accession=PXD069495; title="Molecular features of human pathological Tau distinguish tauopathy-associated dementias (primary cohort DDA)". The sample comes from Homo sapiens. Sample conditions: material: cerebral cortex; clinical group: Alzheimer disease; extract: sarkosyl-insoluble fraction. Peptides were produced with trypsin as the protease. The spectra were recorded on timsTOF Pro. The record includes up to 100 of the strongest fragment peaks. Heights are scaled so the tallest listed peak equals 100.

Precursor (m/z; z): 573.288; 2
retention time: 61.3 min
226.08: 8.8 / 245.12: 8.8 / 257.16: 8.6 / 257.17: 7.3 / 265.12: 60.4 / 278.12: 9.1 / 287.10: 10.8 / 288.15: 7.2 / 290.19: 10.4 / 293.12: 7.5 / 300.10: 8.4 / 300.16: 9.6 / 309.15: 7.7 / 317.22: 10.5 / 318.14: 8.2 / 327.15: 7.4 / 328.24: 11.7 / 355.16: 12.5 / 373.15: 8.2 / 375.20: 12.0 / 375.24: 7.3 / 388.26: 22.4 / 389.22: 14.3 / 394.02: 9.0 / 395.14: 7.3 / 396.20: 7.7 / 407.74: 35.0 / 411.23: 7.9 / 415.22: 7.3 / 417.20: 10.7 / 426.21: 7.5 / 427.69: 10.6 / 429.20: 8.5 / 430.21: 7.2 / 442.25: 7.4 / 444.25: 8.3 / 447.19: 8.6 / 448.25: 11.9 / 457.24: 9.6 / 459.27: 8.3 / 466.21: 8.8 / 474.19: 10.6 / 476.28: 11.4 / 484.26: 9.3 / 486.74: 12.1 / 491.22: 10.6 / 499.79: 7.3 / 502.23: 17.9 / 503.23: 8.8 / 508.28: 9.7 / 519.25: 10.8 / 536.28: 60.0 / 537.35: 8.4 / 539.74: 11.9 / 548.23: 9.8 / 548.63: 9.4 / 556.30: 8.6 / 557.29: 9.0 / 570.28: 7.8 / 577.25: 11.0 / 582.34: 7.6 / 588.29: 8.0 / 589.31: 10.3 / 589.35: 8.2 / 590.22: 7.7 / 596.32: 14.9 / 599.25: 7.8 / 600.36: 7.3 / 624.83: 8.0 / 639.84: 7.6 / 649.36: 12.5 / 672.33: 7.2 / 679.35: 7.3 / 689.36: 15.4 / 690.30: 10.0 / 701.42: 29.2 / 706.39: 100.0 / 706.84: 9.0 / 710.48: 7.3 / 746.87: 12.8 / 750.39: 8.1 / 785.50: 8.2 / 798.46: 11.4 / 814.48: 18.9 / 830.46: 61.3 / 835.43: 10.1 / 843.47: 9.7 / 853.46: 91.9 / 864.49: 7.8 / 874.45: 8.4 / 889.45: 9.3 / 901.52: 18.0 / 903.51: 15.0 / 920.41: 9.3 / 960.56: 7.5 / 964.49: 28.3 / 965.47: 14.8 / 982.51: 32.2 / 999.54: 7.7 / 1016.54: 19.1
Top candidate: YEFGIFNQK [confident]
Modifications: none
Chemical formula: C55H76N12O15
Theoretical neutral mass: 1144.5553 Da
Intensity explained: 33%
Cleavages seen: 6 of 8
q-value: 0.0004
Neutral mass: 1144.561 Da
Stretches of unproven order: N7-K9
Ion assignments:
389.22 y3
536.28 y4
649.36 y5
706.39 y6
853.46 y7
982.51 y8
293.12 b2
519.25 y4-NH3
689.36 y6-NH3
964.49 y8-H2O
965.47 y8-NH3
265.12 a2
375.20 int(IFN)